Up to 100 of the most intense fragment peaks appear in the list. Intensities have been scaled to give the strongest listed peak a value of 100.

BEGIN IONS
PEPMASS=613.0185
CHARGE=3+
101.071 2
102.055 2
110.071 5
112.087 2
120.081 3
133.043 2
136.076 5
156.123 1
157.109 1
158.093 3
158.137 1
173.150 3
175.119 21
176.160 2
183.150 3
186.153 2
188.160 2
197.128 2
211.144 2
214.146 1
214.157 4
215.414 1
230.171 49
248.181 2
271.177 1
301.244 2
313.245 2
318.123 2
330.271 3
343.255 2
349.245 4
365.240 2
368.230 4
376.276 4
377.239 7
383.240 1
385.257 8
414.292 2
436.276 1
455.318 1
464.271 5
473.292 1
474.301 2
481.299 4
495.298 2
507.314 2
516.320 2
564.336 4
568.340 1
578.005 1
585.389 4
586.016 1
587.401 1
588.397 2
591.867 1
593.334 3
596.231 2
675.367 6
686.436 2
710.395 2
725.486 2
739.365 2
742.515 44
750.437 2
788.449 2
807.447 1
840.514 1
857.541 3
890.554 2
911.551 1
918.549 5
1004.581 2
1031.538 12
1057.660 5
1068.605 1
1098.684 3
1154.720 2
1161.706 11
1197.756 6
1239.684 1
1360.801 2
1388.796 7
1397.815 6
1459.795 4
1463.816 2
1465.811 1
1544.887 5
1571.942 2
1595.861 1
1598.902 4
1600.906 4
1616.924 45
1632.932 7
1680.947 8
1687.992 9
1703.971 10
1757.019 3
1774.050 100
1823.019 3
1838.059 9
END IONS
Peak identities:
m/z 175.119: y1+
m/z 385.257: y3+
m/z 742.515: y4+
m/z 857.541: y5+
m/z 1098.684: y7+
m/z 377.239: b1+
m/z 464.271: b2+
m/z 739.365: b4+
m/z 157.109: y1-H2O+
m/z 158.093: y1-NH3+
m/z 271.177: y2-NH3+
m/z 368.230: y3-NH3+
m/z 725.486: y4-NH3+
m/z 840.514: y5-NH3+
m/z 675.367: b4-CH4SO+
m/z 788.449: b5-CH4SO+
m/z 1031.538: b7-CH4SO+
m/z 1388.796: b8-CH4SO+
m/z 349.245: a1+
m/z 436.276: a2+
m/z 564.336: a3+
m/z 101.071: imm(Q)
m/z 112.087: imm(R-NH3)
m/z 120.081: imm(F)
m/z 230.171: intact tag
Best match: [TMT6plex]-FSQM[Oxidation]LQDK[TMT6plex]PLR [secure]
PTMs: a TMT 6/10/11-plex tag on the N-terminus, oxidation on M4 and a TMT 6/10/11-plex tag on K8 | Elemental formula: C76[13C]8H139N19[15N]2O22S | Theoretical neutral mass: 1836.0333 Da | Error: +0.2 ppm | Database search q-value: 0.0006 | Organism: Homo sapiens | Precursor neutral mass: 1836.034 Da | Residues whose order the peaks leave open: Q3-M4, L5-Q6, P9-L10

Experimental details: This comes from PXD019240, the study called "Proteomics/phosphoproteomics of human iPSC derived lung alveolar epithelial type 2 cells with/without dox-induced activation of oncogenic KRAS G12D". Taxon: Homo sapiens. Sample details: strain: iPSC line with NKX2-1 GFP and SFTPC tdTomato reporters; material: iPSC-derived alveolar epithelial type 2 cells; genotype: doxycycline-inducible KRAS G12D in AAVS1; extract: whole proteome; tmt mix: doxycycline vs vehicle. Digestion of the proteins employed trypsin. Spectra from Q Exactive HF-X. Where isotope peaks gave a fragment's charge, it was converted to its singly charged m/z.